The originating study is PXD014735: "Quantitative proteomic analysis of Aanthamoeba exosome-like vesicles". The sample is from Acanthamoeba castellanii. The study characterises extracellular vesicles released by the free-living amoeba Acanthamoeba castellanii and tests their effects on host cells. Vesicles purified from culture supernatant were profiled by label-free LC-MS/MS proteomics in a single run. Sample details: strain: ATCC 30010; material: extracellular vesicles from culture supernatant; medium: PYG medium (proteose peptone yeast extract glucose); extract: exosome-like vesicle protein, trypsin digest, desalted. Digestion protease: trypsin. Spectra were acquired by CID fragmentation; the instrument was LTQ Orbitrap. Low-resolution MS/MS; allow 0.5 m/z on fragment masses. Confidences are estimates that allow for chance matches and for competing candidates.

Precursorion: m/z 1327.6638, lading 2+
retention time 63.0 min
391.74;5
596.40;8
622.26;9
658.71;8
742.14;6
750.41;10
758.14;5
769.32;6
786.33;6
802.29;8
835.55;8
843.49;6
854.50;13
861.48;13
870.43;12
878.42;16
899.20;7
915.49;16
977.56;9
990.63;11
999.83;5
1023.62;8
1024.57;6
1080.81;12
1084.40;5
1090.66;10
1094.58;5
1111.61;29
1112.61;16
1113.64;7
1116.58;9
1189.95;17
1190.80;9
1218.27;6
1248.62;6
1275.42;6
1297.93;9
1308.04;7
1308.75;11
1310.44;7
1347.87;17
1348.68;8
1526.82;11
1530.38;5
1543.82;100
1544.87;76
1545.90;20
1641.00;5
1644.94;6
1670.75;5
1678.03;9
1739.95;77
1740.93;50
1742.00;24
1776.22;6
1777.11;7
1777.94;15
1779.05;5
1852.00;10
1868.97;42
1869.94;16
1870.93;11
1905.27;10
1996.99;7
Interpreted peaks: 622.26 (y(5)); 750.41 (y(6)); 769.32 (b(6)-NH3); 786.33 (b(6)); 861.48 (y(7)-NH3 or y(15)-H2O^2); 870.43 (y(15)^2); 878.42 (y(7)); 915.49 (b(7)); 977.56 (y(8)); 1080.81 (y(18)^2); 1090.66 (y(9)); 1094.58 (b(9)-NH3); 1111.61 (b(9)); 1112.61 (b(9) isotope); 1189.95 (y(20)^2); 1347.87 (y(11)); 1348.68 (y(11) isotope); 1526.82 (y(13)-NH3); 1543.82 (y(13)); 1544.87 (y(13) isotope); 1678.03 (b(14)); 1739.95 (y(15)); 1740.93 (y(15) isotope); 1852.00 (y(16)-NH3); 1868.97 (y(16)); 1869.94 (y(16) isotope); 1996.99 (y(17))
Best match: YLFAYQEPVPVEQLVQQVC[+57.0215]DTK - 0.99
Chemical formula: C121H184N28O37S; Error: +1.2 ppm; Cleavages seen: 12 of 21; Protein: Proteasome subunit alpha type (ACA1_170940, L8HH61); Residues: 97-118; Species: Acanthamoeba castellanii; Measured neutral mass: 2653.313 Da